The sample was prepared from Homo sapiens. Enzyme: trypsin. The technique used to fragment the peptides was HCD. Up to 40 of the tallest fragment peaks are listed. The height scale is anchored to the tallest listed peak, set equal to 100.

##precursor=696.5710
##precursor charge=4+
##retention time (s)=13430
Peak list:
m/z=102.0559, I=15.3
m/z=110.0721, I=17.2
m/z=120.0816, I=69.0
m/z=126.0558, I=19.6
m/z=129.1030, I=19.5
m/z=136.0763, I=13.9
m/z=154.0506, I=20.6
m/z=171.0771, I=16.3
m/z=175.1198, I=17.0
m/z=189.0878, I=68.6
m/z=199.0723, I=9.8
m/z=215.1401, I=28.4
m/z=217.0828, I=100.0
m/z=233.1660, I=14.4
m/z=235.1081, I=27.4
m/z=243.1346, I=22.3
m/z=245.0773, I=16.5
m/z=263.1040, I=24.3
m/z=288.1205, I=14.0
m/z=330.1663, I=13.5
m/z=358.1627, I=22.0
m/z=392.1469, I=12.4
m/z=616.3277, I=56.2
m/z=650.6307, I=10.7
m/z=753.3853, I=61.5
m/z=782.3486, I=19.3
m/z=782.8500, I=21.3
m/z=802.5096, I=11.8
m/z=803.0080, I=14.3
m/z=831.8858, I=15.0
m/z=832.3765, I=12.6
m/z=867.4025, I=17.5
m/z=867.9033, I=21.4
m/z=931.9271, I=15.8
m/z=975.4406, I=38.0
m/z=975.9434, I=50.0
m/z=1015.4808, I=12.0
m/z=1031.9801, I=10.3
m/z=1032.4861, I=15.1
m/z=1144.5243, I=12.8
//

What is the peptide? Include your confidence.
1) SELEDFLSEAVC[Carbamidomethyl]MKEFDHPNVMR | 0.99

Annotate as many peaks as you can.
175.1198 is y1, 616.3277 is y5, 753.3853 is y6, 1015.4808 is y8, 1144.5243 is y9, 782.3486 is y12(2+), 831.8858 is y13(2+), 867.4025 is y14(2+), 931.9271 is y15(2+), 975.4406 is y16(2+), 650.6307 is y16(3+), 1031.9801 is y17(2+), 217.0828 is b2, 330.1663 is b3, 199.0723 is b2-18, 189.0878 is a2, 215.1401 is EL-28 internal, 235.1081 is DF-28 internal, 243.1346 is EL internal, 245.0773 is ED internal, 263.1040 is DF internal, 288.1205 is SEA internal, 358.1627 is LED internal, 392.1469 is EDF internal, 102.0559 is immonium E, 110.0721 is immonium H, 120.0816 is immonium F, 782.8500 is y12(2+) M+1, 867.9033 is y14(2+) M+1, 975.9434 is y16(2+) M+1, 1032.4861 is y17(2+) M+1

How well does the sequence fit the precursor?
The calculated m/z comes out at 696.5673, for an error of +5.3 ppm.

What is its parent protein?
Tyrosine-protein kinase receptor UFO (AXL, P30530), residues 577 to 599.